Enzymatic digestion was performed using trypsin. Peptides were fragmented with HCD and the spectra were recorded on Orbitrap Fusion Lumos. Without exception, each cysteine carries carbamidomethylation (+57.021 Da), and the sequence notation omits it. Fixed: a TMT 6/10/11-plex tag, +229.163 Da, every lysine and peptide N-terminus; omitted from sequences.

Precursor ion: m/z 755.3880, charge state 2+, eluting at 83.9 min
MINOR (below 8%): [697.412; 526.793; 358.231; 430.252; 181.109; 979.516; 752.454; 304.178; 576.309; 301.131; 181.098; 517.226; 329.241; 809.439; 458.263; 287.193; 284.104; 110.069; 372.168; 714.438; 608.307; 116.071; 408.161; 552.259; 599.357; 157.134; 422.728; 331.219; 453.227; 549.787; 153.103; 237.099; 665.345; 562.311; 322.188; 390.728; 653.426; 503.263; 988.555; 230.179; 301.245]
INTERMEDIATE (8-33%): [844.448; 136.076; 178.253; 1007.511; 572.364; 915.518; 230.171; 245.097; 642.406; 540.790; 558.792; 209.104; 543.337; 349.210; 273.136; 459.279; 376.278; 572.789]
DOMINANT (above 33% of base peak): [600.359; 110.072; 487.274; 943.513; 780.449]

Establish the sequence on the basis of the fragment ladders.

With m/z 755.3880 and charge 2+, the precursor has a neutral mass of 1508.761 Da.

The b-ion series, read from the N-terminus, with a start of 1.007 (one proton):
b1 287.193: +286.186 = G with the terminal +229.16
b2 358.231: +71.038 = A
b3 487.274: +129.043 = E
b4 600.359: +113.085 = L/I
b5 697.412: +97.053 = P
b6 844.448: +147.036 = M(+15.99)
b7 1007.511: +163.063 = Y
Whole peptide (MH+, less water) minus the last b ion: 484.25 = residues not identified by this step

Putting the steps together: GAELPM[+15.9949]Y[484.25 Da]. This is not a full sequence. L stands for leucine or isoleucine, which have the same mass.

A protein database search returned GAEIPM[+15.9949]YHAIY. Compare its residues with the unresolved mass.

Gap 484.25 -> HAIY (484.243)
Peptide mass: 1508.754 Da (calculated).

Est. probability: 0.99
Peak identities:
503.263: y4
287.193: b1
358.231: b2
487.274: b3
600.359: b4
697.412: b5
844.448: b6
1007.511: b7
572.789: b8^2+
608.307: b9^2+
780.449: b6-CH4SO
943.513: b7-CH4SO
459.279: a3
572.364: a4
979.516: a7
181.109: int(HA-CO)
209.104: int(HA)
245.097: int(PM[+15.9949])
273.136: int(YH-CO)
301.131: int(YH)
322.188: int(HAI)
372.168: int(YHA)
408.161: int(PM[+15.9949]Y)
110.072: imm. H
136.076: imm. Y
230.171: intact tag